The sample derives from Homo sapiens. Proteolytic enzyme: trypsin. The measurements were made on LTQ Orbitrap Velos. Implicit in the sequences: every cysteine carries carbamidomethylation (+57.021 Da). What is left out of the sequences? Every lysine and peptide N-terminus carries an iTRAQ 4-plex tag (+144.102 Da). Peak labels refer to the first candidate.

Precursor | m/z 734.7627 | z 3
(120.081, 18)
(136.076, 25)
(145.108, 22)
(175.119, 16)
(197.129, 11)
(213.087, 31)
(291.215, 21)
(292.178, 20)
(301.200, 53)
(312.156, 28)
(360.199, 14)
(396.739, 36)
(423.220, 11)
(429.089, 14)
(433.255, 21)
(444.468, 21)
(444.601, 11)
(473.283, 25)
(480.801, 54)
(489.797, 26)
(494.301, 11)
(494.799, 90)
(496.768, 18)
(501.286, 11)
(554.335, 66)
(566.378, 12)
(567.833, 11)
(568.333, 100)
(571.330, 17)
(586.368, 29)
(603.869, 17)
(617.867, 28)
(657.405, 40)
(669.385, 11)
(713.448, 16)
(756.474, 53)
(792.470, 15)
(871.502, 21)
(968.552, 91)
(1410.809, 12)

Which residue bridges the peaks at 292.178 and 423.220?
The residue matching the gap of 131.042 is methionine (M), residue mass 131.040.

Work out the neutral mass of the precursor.
Neutral mass: 2201.266 Da; formula: (m/z − 1.00728) × 3.

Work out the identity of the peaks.
175.12: y1; 360.20: y3; 473.28: y4; 586.37: y5; 657.41: y6; 756.47: y7; 871.50: y8; 968.55: y9; 1410.81: y13; 292.18: b1; 423.22: b2; 792.47: b4; 396.74: b4^2+; 494.80: b6^2+; 568.33: b7^2+; 617.87: b8^2+; 197.13: PV internal; 213.09: PD internal; 312.16: VPD internal; 566.38: PKPV internal; 713.45: PKPVF internal; 120.08: F immonium

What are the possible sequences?
FMPKPVFVPDVALIANR
Match probability: 99%

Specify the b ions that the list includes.
b1, b2, b4, b6, b7 and b8.

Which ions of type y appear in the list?
y1, y3, y4, y5, y6, y7, y8, y9 and y13.

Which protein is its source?
Protein O-linked-mannose beta-1,4-N-acetylglucosaminyltransferase 2 (POMGNT2, Q8NAT1), residues 142 to 158.